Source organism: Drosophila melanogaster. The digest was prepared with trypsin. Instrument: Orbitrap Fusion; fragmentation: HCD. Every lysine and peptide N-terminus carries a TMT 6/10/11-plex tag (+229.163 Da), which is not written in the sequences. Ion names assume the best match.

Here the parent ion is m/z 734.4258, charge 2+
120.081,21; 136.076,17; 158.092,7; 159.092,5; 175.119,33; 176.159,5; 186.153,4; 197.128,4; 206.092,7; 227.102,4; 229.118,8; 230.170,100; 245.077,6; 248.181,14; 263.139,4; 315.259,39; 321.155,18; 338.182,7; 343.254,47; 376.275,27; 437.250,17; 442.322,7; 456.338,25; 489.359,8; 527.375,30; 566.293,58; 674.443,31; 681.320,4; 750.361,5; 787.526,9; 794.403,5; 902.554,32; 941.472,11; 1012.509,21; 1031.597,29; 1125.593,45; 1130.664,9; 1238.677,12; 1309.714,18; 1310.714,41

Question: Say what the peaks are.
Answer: 120.081 F immonium, 136.076 Y immonium, 158.092 y_1-NH3, 175.119 y_1, 229.118 ID internal, 230.170 tag ion, 245.077 DE internal, 263.139 VY internal, 315.259 a_1, 321.155 y_2-NH3, 338.182 y_2, 343.254 b_1, 437.250 y_3, 456.338 b_2, 527.375 b_3, 566.293 y_4, 674.443 b_4, 681.320 y_5, 787.526 b_5, 794.403 y_6, 902.554 b_6, 941.472 y_7, 1012.509 y_8, 1031.597 b_7, 1125.593 y_9, 1130.664 b_8

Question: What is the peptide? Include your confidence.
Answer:
1. ILAFIDEVYR [confident]

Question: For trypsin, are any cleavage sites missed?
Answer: No missed sites.

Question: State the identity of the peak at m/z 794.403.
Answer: It is y_6 at m/z 794.403: the last 6 residues (IDEVYR), charge 1+.

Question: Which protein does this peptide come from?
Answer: Serine/threonine-protein phosphatase rdgC (rdgC, P40421), residues 246 to 255.